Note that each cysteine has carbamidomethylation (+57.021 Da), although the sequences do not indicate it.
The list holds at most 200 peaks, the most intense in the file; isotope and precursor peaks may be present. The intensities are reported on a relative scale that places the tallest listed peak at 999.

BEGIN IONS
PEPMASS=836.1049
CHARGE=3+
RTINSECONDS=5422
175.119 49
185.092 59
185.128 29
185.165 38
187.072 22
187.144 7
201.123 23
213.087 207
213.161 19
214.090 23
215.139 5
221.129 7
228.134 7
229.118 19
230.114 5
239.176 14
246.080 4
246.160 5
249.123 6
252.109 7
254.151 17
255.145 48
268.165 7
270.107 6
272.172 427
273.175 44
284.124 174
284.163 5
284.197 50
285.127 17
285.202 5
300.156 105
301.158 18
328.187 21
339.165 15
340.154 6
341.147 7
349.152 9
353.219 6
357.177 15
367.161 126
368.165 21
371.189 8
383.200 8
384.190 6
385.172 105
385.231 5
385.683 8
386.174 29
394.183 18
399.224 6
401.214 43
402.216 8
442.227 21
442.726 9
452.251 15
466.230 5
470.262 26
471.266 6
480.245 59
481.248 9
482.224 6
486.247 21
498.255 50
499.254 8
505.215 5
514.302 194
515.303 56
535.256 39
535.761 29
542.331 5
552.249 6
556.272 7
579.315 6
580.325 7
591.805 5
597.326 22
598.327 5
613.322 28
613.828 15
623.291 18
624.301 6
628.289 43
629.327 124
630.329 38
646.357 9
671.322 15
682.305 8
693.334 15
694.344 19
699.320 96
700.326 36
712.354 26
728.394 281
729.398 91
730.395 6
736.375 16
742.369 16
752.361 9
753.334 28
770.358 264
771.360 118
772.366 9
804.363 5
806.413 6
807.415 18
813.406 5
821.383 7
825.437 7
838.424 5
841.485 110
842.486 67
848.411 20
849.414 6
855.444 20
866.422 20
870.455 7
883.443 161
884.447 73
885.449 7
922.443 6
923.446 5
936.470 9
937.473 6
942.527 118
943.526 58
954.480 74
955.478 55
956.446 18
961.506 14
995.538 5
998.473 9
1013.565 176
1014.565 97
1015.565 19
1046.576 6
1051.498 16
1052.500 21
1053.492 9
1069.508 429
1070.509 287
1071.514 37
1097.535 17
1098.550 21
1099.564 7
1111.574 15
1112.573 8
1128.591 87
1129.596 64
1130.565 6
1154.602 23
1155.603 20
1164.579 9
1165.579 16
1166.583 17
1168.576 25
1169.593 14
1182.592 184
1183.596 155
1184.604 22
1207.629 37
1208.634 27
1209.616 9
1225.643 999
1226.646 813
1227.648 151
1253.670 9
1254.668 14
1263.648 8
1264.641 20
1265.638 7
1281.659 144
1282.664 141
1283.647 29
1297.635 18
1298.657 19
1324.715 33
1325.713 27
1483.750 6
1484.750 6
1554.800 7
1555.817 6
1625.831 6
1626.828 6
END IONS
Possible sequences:
1. FTQHNAAIADLVPDATIVDLEPR | 99%
Molecular formula: C111H176N30O36
Calculated mass: 2505.2864 Da
Matched intensity: 88%
Bond coverage: 19 of 22
Neutral mass: 2505.293 Da
Residues whose order the peaks leave open: F1-T2, Q3-N5
Marked peaks: 175.119 y1, 272.172 y2, 401.214 y3, 514.302 y4, 629.327 y5, 728.394 y6, 841.485 y7, 942.527 y8, 1013.565 y9, 1128.591 y10, 1225.643 y11, 613.322 y11 2+, 1324.715 y12, 249.123 b2, 628.289 b5, 699.320 b6, 770.358 b7, 385.683 b7 2+, 883.443 b8, 442.227 b8 2+, 954.480 b9, 1069.508 b10, 535.256 b10 2+, 1182.592 b11, 591.805 b11 2+, 1281.659 b12, 255.145 y2-NH3, 383.200 y3-H2O, 384.190 y3-NH3, 1111.574 y10-NH3, 1207.629 y11-H2O, 753.334 b7-NH3, 866.422 b8-NH3, 936.470 b9-H2O, 1051.498 b10-H2O, 1164.579 b11-H2O, 1263.648 b12-H2O, 1264.641 b12-NH3, 221.129 a2, 671.322 a6, 742.369 a7, 855.444 a8, 1154.602 a11, 1253.670 a12, 185.092 int. PD-CO, 185.128 int. AI, 185.165 int. LV-CO, 187.072 int. AD, 187.144 int. TI-CO, 201.123 int. DL-CO, 213.087 int. PD, 213.161 int. LV, 215.139 int. TI, 229.118 int. DL, 230.114 int. TQ, 252.109 int. HN, 284.124 int. PDA, 300.156 int. IAD, 328.187 int. DLV, 385.172 int. PDAT, 394.183 int. HNAA, 399.224 int. ADLV, 498.255 int. PDATI, 597.326 int. PDATIV, 214.090 int. PD M+1, 273.175 y2 M+1, 285.127 int. PDA M+1, 301.158 int. IAD M+1, 386.174 int. PDAT M+1, 402.216 y3 M+1, 442.726 b8 2+ M+1, 499.254 int. PDATI M+1, 515.303 y4 M+1, 535.761 b10 2+ M+1, 598.327 int. PDATIV M+1, 613.828 y11 2+ M+1, 630.329 y5 M+1, 700.326 b6 M+1, 729.398 y6 M+1, 771.360 b7 M+1, 772.366 b7 M+2, 842.486 y7 M+1, 884.447 b8 M+1, 885.449 b8 M+2, 937.473 b9-H2O M+1, 943.526 y8 M+1, 955.478 b9 M+1, 1014.565 y9 M+1, 1015.565 y9 M+2, 1070.509 b10 M+1, 1071.514 b10 M+2, 1112.573 y10-NH3 M+1, 1129.596 y10 M+1, 1155.603 a11 M+1, 1183.596 b11 M+1, 1184.604 b11 M+2, 1208.634 y11-H2O M+1, 1226.646 y11 M+1, 1227.648 y11 M+2, 1265.638 b12-NH3 M+1, 1282.664 b12 M+1, 1325.713 y12 M+1

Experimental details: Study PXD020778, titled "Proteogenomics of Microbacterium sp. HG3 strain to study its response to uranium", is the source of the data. Sample origin: Microbacterium sp. Sample conditions: strain: HG3. The peptides result from digestion with trypsin. The spectra were recorded on Q Exactive HF.